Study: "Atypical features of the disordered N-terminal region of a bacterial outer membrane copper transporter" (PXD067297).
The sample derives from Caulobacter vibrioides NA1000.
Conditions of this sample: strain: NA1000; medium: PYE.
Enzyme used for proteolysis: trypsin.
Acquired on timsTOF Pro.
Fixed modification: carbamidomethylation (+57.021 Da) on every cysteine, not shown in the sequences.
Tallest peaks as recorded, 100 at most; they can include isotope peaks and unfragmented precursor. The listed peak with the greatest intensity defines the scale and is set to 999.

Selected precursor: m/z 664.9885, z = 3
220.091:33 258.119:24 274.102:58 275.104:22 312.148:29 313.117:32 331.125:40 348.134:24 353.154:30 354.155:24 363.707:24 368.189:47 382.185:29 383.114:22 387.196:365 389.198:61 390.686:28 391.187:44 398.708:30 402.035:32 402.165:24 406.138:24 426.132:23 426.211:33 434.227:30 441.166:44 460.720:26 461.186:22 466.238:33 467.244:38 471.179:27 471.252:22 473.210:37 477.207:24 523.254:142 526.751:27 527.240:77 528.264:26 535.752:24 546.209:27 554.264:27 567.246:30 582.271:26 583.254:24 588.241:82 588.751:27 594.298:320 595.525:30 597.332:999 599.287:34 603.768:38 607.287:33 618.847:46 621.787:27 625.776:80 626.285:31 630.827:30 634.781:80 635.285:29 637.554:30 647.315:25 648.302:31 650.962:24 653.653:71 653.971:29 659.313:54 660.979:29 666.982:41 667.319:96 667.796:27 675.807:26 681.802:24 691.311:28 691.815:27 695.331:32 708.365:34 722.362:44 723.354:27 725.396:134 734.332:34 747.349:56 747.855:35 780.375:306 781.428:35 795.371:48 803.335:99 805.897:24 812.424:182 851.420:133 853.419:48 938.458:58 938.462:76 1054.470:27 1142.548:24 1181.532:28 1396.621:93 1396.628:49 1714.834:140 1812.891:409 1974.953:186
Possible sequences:
1. HSQIGAWASDQSQPLPDR (very high)
Mods: none
Elemental formula: C85H129N27O29
Calculated mass: 1991.9450 Da
Intensity explained: 55%
Cleavages seen: 13 of 17
Protein match: Pyridoxine/pyridoxamine 5'-phosphate oxidase (pdxH, B8H292)
Residues whose order the peaks leave open: H1-Q3, P16-R18
Interpreted peaks: 274.102 is internal ASD, 275.104 is internal ASD isotope, 331.125 is internal SDQ, 353.154 is b3, 382.185 is b7-NH3²⁺, 387.196 is y3, 390.686 is b7²⁺, 426.211 is b8²⁺, 460.720 is b9-H2O²⁺, 466.238 is b4, 523.254 is b5, 527.240 is b10²⁺, 528.264 is y9²⁺, 582.271 is b11-H2O²⁺, 594.298 is b6, 597.332 is y5, 607.287 is y11²⁺, 625.776 is b12-H2O²⁺, 634.781 is b12²⁺, 635.285 is b12²⁺ isotope, 659.313 is p-NH3³⁺, 708.365 is y6-NH3, 725.396 is y6, 747.349 is b14²⁺, 747.855 is b14²⁺ isotope, 780.375 is b7, 795.371 is b15-NH3²⁺, 812.424 is y7, 851.420 is b8, 938.458 is b9, 1142.548 is y10, 1181.532 is b11, 1396.621 is b13